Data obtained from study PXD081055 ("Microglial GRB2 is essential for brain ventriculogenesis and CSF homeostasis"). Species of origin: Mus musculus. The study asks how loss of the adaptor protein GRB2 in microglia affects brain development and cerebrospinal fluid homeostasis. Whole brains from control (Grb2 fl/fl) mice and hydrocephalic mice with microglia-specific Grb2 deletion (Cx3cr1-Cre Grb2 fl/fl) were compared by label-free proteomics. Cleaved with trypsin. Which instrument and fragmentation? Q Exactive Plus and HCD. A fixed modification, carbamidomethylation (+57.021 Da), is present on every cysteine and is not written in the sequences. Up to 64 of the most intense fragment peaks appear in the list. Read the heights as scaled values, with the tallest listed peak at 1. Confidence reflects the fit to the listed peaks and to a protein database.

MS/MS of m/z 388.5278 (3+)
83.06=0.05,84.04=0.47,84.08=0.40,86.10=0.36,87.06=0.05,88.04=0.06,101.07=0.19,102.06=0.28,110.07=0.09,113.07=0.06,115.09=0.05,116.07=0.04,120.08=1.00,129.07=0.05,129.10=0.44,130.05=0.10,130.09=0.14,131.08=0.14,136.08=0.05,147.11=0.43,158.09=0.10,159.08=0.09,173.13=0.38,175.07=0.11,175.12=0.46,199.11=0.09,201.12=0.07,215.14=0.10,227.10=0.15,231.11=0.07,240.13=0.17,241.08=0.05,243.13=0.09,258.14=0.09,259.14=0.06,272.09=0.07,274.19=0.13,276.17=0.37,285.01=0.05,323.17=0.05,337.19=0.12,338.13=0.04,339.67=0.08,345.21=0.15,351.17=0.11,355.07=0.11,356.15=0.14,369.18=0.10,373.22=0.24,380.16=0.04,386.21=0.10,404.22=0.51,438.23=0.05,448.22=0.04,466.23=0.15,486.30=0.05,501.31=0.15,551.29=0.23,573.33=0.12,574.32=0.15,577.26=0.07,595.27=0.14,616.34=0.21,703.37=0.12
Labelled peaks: [(175.12, "y1 +R"), (276.17, "y2 +T"), (404.22, "y3 +Q"), (551.29, "y4 +F"), (258.14, "b2 +EK"), (158.09, "y1-NH3"), (259.14, "y2-NH3"), (386.21, "y3-H2O"), (240.13, "b2-H2O"), (337.19, "b3-H2O"), (466.23, "b4-H2O"), (595.27, "b5-H2O"), (102.06, "a1"), (338.13, "PEE-H2O internal"), (356.15, "PEE internal"), (84.04, "imm(E-H2O)"), (84.08, "imm(K-NH3)"), (101.07, "imm(Q)"), (120.08, "imm(F)")]
Assignment: EKPEEFQTR
Match probability: 99%
Alternative assignments: none close
Modifications: none
Molecular formula: C50H78N14O18
Calculated monoisotopic mass: 1162.5619 Da
Precursor mass error: -0.2 ppm
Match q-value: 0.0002
Protein: Catenin alpha-2 (Ctnna2, Q61301)
Location: 920-928
Organism: Mus musculus
Neutral mass: 1162.562 Da
Residues whose order the peaks leave open: E1-K2, P3-E5